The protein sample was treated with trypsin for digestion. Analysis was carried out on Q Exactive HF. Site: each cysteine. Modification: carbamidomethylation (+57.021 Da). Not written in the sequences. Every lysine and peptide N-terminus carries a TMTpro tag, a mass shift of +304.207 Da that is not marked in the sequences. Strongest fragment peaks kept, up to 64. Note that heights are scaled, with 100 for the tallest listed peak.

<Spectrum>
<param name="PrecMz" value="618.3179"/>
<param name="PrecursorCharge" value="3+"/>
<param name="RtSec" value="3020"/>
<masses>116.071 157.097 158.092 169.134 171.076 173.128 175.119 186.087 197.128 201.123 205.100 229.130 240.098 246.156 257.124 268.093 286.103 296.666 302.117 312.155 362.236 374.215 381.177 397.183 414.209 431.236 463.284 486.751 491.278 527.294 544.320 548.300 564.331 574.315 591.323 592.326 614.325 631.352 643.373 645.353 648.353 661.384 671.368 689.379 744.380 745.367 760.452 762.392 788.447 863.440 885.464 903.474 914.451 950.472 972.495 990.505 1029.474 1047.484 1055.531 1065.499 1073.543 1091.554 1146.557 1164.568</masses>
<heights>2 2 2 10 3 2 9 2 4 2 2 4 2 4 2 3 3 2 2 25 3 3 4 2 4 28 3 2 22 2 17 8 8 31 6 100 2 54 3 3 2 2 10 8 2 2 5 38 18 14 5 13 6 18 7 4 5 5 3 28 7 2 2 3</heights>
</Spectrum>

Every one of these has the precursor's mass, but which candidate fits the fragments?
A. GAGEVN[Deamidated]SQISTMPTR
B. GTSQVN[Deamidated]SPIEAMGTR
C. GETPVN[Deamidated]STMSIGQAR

C (GETPVN[Deamidated]STMSIGQAR).

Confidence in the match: 0.99
Peaks accounted for:
- y1, 175.119
- y2, 246.156
- y3, 374.215
- y4, 431.236
- y5, 544.320
- y6, 631.352
- y7, 762.392
- y8, 863.440
- y9, 950.472
- y10, 1065.499
- y11, 1164.568
- b1, 362.236
- b2, 491.278
- b3, 592.326
- b4, 689.379
- b5, 788.447
- b6, 903.474
- b7, 990.505
- b8, 1091.554
- y1-17, 158.092
- y2-17, 229.130
- y4-17, 414.209
- y5-17, 527.294
- y6-17, 614.325
- y7-18, 744.380
- y7-17, 745.367
- y10-18, 1047.484
- y11-18, 1146.557
- b3-18, 574.315
- b4-18, 671.368
- b6-18, 885.464
- b7-18, 972.495
- b8-18, 1073.543
- a2, 463.284
- a3, 564.331
- a4, 661.384
- a5, 760.452
- int(PV-28), 169.134
- int(SI-28), 173.128
- int(GQ), 186.087
- int(PV), 197.128
- int(SI), 201.123
- int(GQA), 257.124
- int(PVN[Deamidated]), 312.155